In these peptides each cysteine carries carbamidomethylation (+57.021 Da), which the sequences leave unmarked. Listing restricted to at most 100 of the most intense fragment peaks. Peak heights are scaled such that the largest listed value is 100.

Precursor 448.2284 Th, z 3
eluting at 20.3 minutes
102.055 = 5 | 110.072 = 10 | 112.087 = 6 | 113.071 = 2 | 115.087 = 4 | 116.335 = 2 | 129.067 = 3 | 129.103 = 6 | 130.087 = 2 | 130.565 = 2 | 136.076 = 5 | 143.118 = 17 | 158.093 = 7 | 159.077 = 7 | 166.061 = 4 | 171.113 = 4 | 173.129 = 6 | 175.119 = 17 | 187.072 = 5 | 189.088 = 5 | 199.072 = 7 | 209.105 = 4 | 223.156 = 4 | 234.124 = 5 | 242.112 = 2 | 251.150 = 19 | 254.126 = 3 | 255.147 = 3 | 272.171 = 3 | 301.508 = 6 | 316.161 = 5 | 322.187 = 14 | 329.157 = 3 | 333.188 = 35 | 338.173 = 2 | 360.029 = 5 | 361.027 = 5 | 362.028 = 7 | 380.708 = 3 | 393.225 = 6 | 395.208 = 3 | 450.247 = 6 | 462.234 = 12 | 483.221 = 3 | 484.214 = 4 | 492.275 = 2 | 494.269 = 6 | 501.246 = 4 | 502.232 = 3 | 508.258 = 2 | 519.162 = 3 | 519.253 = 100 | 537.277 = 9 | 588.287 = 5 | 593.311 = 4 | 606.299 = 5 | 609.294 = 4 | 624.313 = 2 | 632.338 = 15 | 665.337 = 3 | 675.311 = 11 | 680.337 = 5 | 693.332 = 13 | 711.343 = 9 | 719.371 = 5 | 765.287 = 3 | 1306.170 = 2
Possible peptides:
* LHAAGSSSLGEGTR, 99%
PTMs: none
Theoretical neutral mass: 1341.6637 Da
Error: -0.2 ppm
Explained intensity: 69%
Bond coverage: 11 of 13
Measured neutral mass: 1341.663 Da
Assignments:
519.253 y5
333.188 y3
251.150 b2
175.119 y1
143.118 int(LG-CO)
632.338 y6
322.187 b3
693.332 b8-H2O
462.234 y4
110.072 imm. H
711.343 b8
537.277 b6
158.093 y1-NH3
159.077 int(GT)
393.225 b4
450.247 b5
112.087 imm. R-NH3
606.299 b7-H2O
102.055 imm. E
187.072 int(GE)
719.371 y7
316.161 y3-NH3
171.113 int(LG)
209.105 int(HA)
223.156 a2
501.246 y5-H2O
502.232 y5-NH3
129.067 int(AG)
624.313 b7

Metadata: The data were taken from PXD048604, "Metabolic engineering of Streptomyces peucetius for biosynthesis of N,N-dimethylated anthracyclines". Material from Streptomyces peucetius subsp. caesius was analysed. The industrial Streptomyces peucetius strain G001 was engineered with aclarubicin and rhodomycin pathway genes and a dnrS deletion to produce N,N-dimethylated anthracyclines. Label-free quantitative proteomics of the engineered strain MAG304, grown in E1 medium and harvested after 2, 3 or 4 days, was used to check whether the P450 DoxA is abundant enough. The sample was digested using trypsin. Fragment spectra were generated by HCD and measured on Q Exactive HF.